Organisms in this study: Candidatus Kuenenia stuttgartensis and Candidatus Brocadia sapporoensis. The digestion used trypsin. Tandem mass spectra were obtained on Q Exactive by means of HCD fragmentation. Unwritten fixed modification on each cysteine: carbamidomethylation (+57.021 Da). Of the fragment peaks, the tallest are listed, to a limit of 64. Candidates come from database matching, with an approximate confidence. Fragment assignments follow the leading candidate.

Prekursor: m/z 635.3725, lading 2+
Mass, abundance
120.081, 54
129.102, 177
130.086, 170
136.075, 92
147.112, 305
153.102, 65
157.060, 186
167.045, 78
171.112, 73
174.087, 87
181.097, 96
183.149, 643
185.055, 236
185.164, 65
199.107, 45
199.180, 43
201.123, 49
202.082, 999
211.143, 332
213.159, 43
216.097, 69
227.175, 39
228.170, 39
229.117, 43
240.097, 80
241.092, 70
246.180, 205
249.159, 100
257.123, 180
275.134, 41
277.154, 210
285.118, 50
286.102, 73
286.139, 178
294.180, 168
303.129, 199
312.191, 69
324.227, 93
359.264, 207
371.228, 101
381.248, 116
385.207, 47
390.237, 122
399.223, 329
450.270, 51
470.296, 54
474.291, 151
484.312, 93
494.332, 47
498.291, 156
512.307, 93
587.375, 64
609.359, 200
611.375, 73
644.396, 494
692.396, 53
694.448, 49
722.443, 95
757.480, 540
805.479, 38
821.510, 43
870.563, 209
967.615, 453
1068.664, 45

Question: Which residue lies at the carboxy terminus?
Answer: K, that is, lysine.

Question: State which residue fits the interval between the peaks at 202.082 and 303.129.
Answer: gap=101.047; residue=threonine (T); residue mass=101.048

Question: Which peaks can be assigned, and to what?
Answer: {"y1-H2O+": 129.102, "y1-NH3+": 130.086, "y1+": 147.112, "internal-IG": 171.112, "a2+": 174.087, "internal-TP-H2O": 181.097, "internal-PI-CO": 183.149, "b2-NH3+": 185.055, "internal-LV-CO": 185.164, "internal-TP": 199.107, "internal-II-CO": 199.180, "internal-LD-CO": 201.123, "b2+": 202.082, "internal-PI": 211.143, "internal-LV": 213.159, "internal-NT": 216.097, "internal-II": 227.175, "y2-H2O+": 228.170, "internal-LD": 229.117, "y2+": 246.180, "a3+": 275.134, "b3-H2O+": 285.118, "b3-NH3+": 286.102, "internal-GLD": 286.139, "internal-TPI-H2O": 294.180, "b3+": 303.129, "internal-TPI": 312.191, "internal-PII": 324.227, "y3+": 359.264, "internal-PIIG": 381.248, "internal-IGLD": 399.223, "y4+": 474.291, "y9++": 484.312, "internal-PIIGL": 494.332, "y5+": 587.375, "internal-PIIGLD": 609.359, "y6+": 644.396, "y7+": 757.480, "y8+": 870.563, "y9+": 967.615, "y10+": 1068.664}

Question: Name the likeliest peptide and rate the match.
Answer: SNTPIIGLDLVK
Est. probability: 0.99